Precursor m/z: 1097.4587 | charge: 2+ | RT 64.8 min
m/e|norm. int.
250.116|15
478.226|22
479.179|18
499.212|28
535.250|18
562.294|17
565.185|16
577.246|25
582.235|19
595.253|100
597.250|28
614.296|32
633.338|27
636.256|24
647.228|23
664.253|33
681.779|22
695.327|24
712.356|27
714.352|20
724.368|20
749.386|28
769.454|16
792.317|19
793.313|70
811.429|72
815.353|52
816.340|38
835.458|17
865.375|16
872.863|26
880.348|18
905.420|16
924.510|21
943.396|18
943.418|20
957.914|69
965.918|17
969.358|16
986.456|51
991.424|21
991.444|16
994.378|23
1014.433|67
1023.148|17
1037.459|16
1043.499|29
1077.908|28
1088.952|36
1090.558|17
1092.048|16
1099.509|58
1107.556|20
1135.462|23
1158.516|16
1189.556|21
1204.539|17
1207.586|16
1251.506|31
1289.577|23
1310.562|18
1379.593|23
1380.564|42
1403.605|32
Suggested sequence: NYDGDVQSDSVAQGYGSLGMM
Est. probability: 90%
Mods: none
Formula: C90H136N24O36S2
Calculated mass: 2192.8990 Da
Error: +1.7 ppm
Bonds covered: 7 of 20
Protein match: Isocitrate dehydrogenase [NADP] cytoplasmic (IDH1, O75874)
Species: Homo sapiens
Precursor neutral mass: 2192.903 Da
Order not shown by the fragments: N1-D5, S8-D9, S10-V11, Q13-Y15, G16-M21
Annotation:
y6 595.25
y10 1014.43
p-NH3 2+ 1088.95
b6 664.25
b12 1251.51
y6-H2O 577.25
a6 636.26
b9 994.38
b6-NH3 647.23
b7 792.32
y9 943.40
b5 565.19
a2 250.12

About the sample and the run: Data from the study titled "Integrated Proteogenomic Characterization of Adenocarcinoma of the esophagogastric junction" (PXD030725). The biological material was derived from Homo sapiens. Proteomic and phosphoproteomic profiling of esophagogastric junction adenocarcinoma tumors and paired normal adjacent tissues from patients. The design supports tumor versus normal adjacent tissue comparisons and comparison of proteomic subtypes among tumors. Sample conditions: material: esophagogastric junction tissue. Proteins were proteolysed with trypsin. The instrument was autoflex.